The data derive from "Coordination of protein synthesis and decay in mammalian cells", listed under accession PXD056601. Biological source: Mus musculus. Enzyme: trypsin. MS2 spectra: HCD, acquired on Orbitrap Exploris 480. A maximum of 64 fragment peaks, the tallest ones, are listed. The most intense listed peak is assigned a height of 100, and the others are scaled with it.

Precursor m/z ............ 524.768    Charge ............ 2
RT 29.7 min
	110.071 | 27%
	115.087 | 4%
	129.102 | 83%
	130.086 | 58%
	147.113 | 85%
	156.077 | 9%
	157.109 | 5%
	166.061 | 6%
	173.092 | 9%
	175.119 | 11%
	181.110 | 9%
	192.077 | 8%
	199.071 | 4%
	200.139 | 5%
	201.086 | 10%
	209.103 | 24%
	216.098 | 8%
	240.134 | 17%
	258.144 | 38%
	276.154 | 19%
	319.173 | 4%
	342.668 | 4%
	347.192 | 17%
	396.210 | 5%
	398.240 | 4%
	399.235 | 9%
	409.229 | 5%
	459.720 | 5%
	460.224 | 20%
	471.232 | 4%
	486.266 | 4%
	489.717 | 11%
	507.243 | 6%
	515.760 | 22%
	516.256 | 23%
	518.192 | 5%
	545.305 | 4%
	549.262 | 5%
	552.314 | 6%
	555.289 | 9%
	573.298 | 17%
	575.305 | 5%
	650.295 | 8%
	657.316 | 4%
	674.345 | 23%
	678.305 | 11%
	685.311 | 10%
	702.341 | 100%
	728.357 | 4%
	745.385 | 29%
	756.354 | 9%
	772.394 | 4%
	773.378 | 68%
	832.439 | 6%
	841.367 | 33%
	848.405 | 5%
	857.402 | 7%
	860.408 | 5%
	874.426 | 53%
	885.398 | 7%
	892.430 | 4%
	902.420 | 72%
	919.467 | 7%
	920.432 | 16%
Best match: RLESSEAEK
Confidence in the match: 0.99
Other contenders: none
Mods: none | Molecular formula: C42H73N13O18 | Theoretical neutral mass: 1047.5197 Da | Intensity explained: 71% | Bond coverage: 7 of 8 | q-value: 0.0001 | Protein: Ankycorbin (Rai14, Q9EP71) | Position in protein: 445-453
Assigned peaks: 702.341 [b(6)] | 147.113 [y(1)] | 129.102 [y(1)-18] | 902.420 [b(8)] | 773.378 [b(7)] | 130.086 [y(1)-17] | 874.426 [a(8)] | 258.144 [y(2)-18] | 745.385 [a(7)] | 516.256 [p-17(2+)] | 674.345 [a(6)] | 515.760 [p-18(2+)] | 276.154 [y(2)] | 573.298 [b(5)] | 347.192 [y(3)] | 201.086 [int. EA] | 685.311 [b(6)-17] | 555.289 [b(5)-18] | 173.092 [int. EA-28] | 756.354 [b(7)-17] | 399.235 [b(3)] | 650.295 [y(6)] | 885.398 [b(8)-17] | 892.430 [y(8)] | 545.305 [a(5)] | 342.668 [b(6)-18(2+)] | 486.266 [b(4)]
Likely interfering peptide: AHYETEGSR, 2+, precursor 525.23. Ions: 175.119 [y(1)] | 209.103 [b(2)] | 319.173 [y(3)] | 549.262 [y(5)] | 678.305 [y(6)] | 841.367 [y(7)]